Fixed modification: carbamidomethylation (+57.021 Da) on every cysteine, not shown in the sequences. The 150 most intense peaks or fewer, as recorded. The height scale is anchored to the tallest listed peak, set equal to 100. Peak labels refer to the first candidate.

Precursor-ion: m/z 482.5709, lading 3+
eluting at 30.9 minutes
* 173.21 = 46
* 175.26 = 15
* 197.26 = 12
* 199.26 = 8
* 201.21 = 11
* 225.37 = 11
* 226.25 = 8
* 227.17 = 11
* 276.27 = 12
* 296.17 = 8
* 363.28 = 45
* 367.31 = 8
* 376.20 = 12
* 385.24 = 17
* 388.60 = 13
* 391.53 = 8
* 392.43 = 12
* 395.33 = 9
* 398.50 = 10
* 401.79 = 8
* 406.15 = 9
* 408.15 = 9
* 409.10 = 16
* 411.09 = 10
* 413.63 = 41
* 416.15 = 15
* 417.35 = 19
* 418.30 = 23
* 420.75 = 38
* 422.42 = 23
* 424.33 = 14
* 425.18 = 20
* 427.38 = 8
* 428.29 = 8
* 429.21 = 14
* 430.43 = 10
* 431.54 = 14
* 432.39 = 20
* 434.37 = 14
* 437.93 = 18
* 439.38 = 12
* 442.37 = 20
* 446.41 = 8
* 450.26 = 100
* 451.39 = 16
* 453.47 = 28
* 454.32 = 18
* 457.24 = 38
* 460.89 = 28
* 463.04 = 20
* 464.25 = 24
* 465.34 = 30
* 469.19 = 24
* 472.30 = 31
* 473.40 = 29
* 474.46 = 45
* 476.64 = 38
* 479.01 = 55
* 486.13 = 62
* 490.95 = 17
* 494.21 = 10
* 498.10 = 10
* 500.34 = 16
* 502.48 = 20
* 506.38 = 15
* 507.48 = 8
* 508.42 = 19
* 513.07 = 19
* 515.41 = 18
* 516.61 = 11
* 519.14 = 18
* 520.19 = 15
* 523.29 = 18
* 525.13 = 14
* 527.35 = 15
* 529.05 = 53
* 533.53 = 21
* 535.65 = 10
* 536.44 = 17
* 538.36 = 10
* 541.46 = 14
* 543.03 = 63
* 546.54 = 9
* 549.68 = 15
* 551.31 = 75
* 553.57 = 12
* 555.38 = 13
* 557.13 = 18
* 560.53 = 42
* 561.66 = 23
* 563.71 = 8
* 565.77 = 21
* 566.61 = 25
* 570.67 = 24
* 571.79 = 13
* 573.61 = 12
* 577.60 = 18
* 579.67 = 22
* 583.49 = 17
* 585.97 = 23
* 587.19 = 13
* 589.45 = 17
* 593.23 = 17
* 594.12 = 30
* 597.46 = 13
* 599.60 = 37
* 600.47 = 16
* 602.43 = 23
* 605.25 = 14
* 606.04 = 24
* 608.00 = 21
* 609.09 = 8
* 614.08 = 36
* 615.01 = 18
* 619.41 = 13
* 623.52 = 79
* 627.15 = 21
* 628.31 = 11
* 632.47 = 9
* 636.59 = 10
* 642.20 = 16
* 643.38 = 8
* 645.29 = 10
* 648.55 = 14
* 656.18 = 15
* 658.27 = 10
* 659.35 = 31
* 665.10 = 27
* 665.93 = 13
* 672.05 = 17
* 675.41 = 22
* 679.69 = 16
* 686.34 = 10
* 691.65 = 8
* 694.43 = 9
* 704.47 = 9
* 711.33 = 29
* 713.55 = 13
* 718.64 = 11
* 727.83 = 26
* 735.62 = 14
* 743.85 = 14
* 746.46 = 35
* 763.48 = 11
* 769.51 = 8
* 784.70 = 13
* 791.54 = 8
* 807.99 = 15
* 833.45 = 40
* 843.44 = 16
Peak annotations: y1 at 175.26, y3 at 376.20, y6 at 659.35, y7 at 746.46, y8 at 833.45, y12++ at 623.52, b2 at 201.21, a2 at 173.21, y9++ or b10++ at 486.13, prec-H2O+++ at 476.64
Top hit: SLSSTHSSPSVNSR
ID confidence: very strong, 99%
Chemical formula: C57H96N20O24
Theoretical neutral mass: 1444.6906 Da
Share of listed intensity explained: 12%
Bonds covered: 6 of 13
Protein: Centrosomal protein of 170 kDa isoform X3 (CEP170, A0ABM5FUV3)
Protein positions: 1279-1292
Protein's organism: Pogona vitticeps

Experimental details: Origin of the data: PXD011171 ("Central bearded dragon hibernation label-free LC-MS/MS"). Species of origin: Pogona vitticeps. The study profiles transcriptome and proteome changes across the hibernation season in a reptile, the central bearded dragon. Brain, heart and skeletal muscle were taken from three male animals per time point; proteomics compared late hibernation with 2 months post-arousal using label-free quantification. The protein sample was treated with trypsin for digestion. Data were collected on Orbitrap Fusion Lumos. Fragment m/z values are accurate only to about 0.5.